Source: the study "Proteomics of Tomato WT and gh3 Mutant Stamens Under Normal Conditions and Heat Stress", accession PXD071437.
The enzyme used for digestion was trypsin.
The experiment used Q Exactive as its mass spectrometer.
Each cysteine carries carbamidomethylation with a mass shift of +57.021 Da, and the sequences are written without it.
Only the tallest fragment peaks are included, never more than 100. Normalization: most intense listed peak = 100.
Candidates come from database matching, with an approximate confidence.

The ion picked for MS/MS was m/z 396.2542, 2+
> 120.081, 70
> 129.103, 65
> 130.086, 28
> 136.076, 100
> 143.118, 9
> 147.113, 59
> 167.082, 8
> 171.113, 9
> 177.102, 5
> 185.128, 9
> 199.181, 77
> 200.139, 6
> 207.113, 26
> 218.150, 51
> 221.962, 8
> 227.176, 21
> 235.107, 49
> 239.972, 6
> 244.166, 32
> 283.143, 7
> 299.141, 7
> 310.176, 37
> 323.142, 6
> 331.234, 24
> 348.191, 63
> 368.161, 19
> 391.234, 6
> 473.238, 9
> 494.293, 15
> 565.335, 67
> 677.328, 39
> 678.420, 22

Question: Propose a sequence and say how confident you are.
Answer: LLAYLAK
Estimated probability: 0.90
Other possibilities: LIAYIAK (prob. 0.05)

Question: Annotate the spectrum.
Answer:
129.103	y1-H2O
130.086	y1-NH3
136.076	immonium Y
147.113	y1
185.128	int LA
199.181	a2
200.139	y2-H2O
207.113	int AY-CO
218.150	y2
227.176	b2
235.107	int AY
331.234	y3
348.191	int LAY
494.293	y4
565.335	y5
678.420	y6

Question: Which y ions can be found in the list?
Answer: y1, y2, y3, y4, y5 and y6.

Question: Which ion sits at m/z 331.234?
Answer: Ion: y3. m/z: 331.234. Corresponds to the last 3 residues (LAK), charge 1+.

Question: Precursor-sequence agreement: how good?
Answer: With a calculated m/z of 396.2549, the error comes to -1.8 ppm.

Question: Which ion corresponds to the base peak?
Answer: The m/z 136.076 peak is immonium Y, meaning the immonium ion of tyrosine.